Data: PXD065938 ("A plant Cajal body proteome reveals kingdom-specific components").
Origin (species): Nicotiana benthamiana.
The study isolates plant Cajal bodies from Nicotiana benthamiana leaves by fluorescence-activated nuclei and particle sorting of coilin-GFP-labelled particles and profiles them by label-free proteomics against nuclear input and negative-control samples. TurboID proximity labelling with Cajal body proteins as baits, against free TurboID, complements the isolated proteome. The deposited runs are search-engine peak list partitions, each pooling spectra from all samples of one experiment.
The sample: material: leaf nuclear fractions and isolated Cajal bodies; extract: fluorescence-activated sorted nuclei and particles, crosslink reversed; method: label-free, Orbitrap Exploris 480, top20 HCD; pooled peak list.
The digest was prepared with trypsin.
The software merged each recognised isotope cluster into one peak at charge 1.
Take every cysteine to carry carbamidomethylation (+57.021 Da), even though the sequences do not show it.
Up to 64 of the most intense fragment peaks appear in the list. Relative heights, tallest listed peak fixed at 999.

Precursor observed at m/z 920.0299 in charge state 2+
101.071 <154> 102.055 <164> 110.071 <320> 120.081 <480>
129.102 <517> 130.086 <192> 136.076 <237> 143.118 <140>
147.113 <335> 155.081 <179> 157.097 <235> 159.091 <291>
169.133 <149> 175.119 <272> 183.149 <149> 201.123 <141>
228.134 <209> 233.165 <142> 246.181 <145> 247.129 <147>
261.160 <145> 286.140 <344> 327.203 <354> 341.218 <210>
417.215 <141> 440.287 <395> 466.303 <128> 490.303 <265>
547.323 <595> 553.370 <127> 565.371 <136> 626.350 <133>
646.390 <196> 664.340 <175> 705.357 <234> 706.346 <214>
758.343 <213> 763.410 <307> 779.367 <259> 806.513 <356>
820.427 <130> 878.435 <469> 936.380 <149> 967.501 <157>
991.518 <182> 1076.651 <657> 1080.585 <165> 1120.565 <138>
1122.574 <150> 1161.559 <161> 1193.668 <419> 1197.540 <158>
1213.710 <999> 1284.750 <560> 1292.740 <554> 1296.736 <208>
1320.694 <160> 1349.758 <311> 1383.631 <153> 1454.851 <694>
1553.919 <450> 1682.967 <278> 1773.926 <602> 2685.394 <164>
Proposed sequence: GVEVGLAHGFLLVGPFVK
How sure: low
Other possibilities: GVEVGLAHGFLIVGPFVK (low)
Identified fragments (top candidate): 102.055 = imm(E), 110.071 = imm(H), 120.081 = imm(F), 129.102 = a2, 130.086 = y1-NH3, 147.113 = y1, 155.081 = internal-GP, 157.097 = b2, 233.165 = internal-FL-CO, 246.181 = y2, 261.160 = internal-FL, 286.140 = b3, 341.218 = internal-VGLA, 490.303 = y4, 547.323 = y5, 626.350 = b7, 646.390 = y6, 763.410 = b8, 820.427 = b9, 967.501 = b10, 1076.651 = y10, 1080.585 = b11, 1193.668 = b12, 1213.710 = y11, 1284.750 = y12, 1292.740 = b13, 1349.758 = b14, 1454.851 = y14, 1553.919 = y15, 1682.967 = y16